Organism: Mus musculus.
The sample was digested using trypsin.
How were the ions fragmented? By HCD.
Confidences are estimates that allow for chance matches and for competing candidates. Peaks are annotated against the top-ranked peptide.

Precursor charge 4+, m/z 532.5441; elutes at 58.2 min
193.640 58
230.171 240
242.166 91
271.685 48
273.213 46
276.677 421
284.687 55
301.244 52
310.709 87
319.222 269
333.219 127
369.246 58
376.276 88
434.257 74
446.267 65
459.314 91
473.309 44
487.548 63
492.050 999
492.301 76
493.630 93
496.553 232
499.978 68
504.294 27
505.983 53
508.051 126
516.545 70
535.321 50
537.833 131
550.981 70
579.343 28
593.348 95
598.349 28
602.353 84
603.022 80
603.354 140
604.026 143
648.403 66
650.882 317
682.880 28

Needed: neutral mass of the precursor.
The neutral mass is 2126.147 Da, from (m/z − 1.00728) × 4.

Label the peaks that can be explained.
- 276.677: b3-H3PO4^2
- 650.882: y7-CH4SO^2
- 230.171: whole tag
- 333.219: b4-H3PO4^2
- 508.051: parent-H3PO4^4
- 242.166: b2^2
- 459.314: y2-CH4SO
- 376.276: y1
- 516.545: parent-CH4SO^4
- 446.267: b6-H3PO4^2
- 193.640: b1^2
- 682.880: y7^2

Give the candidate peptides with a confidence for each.
(tmt)-RPS(ph)LPEEEK(tmt)M(ox)K(tmt) (very high, 99%)

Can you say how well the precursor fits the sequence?
The error is +2.7 ppm relative to the theoretical m/z of 532.5427.

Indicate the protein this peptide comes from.
Adhesion G protein-coupled receptor B1 (Adgrb1, Q3UHD1), residues 1255 to 1265.

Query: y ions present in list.
y1 and y7.